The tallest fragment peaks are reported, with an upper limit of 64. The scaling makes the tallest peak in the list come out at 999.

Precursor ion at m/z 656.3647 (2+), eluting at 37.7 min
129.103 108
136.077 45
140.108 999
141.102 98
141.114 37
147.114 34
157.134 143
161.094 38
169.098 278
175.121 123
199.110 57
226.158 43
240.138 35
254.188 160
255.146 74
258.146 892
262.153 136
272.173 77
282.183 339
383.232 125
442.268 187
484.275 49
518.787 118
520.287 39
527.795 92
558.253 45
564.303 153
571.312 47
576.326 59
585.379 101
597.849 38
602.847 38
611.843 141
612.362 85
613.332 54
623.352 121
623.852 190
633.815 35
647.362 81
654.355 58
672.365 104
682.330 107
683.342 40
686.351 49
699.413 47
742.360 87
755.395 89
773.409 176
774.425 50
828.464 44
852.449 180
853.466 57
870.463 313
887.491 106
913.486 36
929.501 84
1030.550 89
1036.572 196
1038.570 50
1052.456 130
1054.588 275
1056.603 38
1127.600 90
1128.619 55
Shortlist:
#1 (prop)-KPTTEEKK(prop)PAA | 85%
#2 K(prop)PTTEEKK(prop)PAA | 5%
Localization is not certain.
Protein: Large ribosomal subunit protein uL4 (RPL4, P36578); Protein positions: 417-427; Precursor neutral mass: 1310.715 Da; Residues whose order the peaks leave open: none
Ions assigned (top candidate):
129.103 108 ?
136.077 45 ?
140.108 999 ?
141.102 98 PA-CO internal
141.114 37 ?
147.114 34 ?
157.134 143 a1
161.094 38 y2
169.098 278 PA internal
175.121 123 ?
199.110 57 PT internal
226.158 43 ?
240.138 35 y3-H2O
254.188 160 a2
255.146 74 ?
258.146 892 y3
262.153 136 ?
272.173 77 ?
282.183 339 b2
383.232 125 b3
442.268 187 y4
484.275 49 b4
518.787 118 b8-H2O²⁺
520.287 39 ?
527.795 92 b8²⁺
558.253 45 ?
564.303 153 y10²⁺
571.312 47 EEKK(prop) internal
576.326 59 b9²⁺
585.379 101 ?
597.849 38 ?
602.847 38 ?
611.843 141 b10²⁺
612.362 85 ?
613.332 54 b5
623.352 121 ?
623.852 190 ?
633.815 35 ?
647.362 81 p-H2O²⁺
654.355 58 ?
672.365 104 ?
682.330 107 ?
683.342 40 ?
686.351 49 ?
699.413 47 y6
742.360 87 b6
755.395 89 ?
773.409 176 ?
774.425 50 ?
828.464 44 y7
852.449 180 b7-H2O
853.466 57 ?
870.463 313 b7
887.491 106 ?
913.486 36 ?
929.501 84 y8
1030.550 89 y9
1036.572 196 b8-H2O
1038.570 50 ?
1052.456 130 ?
1054.588 275 b8
1056.603 38 ?
1127.600 90 y10
1128.619 55 ?

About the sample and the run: The biological source of the sample is Homo sapiens. Conditions of this sample: strain: U2OS; material: cells (histone gel bands from total extract). The protein sample was treated with trypsin for digestion. Mass spectrometer: Q Exactive HF. Fragmentation method: HCD.